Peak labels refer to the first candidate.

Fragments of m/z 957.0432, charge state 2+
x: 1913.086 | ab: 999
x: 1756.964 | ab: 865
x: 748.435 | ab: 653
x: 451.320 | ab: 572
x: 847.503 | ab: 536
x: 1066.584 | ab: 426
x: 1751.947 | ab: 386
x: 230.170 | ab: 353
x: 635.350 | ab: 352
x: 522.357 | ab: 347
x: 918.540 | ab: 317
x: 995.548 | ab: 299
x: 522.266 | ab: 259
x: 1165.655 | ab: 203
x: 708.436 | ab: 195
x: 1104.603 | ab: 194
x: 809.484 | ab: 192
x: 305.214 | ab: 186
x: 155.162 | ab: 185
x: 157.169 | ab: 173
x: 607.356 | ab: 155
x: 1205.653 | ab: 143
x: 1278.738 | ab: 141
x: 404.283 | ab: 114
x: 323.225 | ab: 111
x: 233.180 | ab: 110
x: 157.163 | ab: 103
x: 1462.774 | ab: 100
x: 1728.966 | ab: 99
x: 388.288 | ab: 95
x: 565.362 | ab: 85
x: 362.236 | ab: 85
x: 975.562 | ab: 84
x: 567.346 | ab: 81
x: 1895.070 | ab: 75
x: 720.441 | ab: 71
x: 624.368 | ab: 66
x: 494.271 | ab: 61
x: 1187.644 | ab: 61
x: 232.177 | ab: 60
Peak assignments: 451.32 y1 +K[TMTpro] | 522.36 y2 +A | 708.44 y3 +W | 809.48 y4 +T | 995.55 y6 +GE | 1066.58 y7 +A | 1165.66 y8 +V | 1278.74 y9 +L | 362.24 b1 +[TMTpro]-G | 522.27 b2 +C[Carbamidomethyl] | 635.35 b3 +I | 748.44 b4 +L | 847.50 b5 +V | 918.54 b6 +A | 975.56 b7 +G | 1104.60 b8 +E | 1205.65 b9 +T | 1462.77 b11 +WA | 1187.64 b9-18 | 494.27 a2 | 607.36 a3 | 720.44 a4 | 1913.09 precursor | 305.21 tag ion
ID: [TMTpro]-GC[Carbamidomethyl]ILVAGETWAK[TMTpro], probability 0.99
Matched intensity: 69% | Cleavages seen: 11 of 11 | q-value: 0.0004 | Protein match: Translation initiation factor IF-2, mitochondrial (MTIF2, A0A9F2QZY4) | Protein's organism: Python bivittatus | Observed mass: 1912.072 Da | Residues the ladder does not order: none

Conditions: Sample species: Python bivittatus. Sample conditions: material: heart ventricle tissue; mixed: pooled feeding timepoints (TMT multiplex). Digestion protease: trypsin. Note that the instrument was Q Exactive HF-X. Note that fragments of known charge are reported as if singly charged.